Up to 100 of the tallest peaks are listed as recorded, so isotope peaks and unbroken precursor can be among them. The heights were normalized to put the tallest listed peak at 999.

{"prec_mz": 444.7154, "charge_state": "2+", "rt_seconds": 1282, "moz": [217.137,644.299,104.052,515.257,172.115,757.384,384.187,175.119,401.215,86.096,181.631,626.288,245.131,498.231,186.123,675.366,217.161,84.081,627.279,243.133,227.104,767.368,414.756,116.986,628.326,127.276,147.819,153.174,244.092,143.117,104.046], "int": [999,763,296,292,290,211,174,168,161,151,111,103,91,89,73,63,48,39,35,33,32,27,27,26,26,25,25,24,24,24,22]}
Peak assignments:
175.119 y1
401.215 y3
515.257 y4
644.299 y5
757.384 y6
245.131 b2
384.187 y3-NH3
498.231 y4-NH3
626.288 y5-H2O
627.279 y5-NH3
217.137 a2
227.104 internal-PE
243.133 internal-IE
244.092 internal-EN
86.096 imm(L/I)
104.052 imm(M)
Proposed peptide: MIENPER (near certain)
PTMs: none
Elemental formula: C36H61N11O13S
Monoisotopic mass: 887.4171 Da
Error: -1.0 ppm
Bond coverage: 5 of 6
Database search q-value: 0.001

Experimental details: Source organism: Arabidopsis thaliana. Sample details: genotype: DCS2 overexpression (YFP tag); treatment: immunoprecipitation bait DCS2 (YFP tag). Proteins were subjected to digestion with trypsin. Fragmentation was carried out by HCD, with Orbitrap Fusion as the instrument.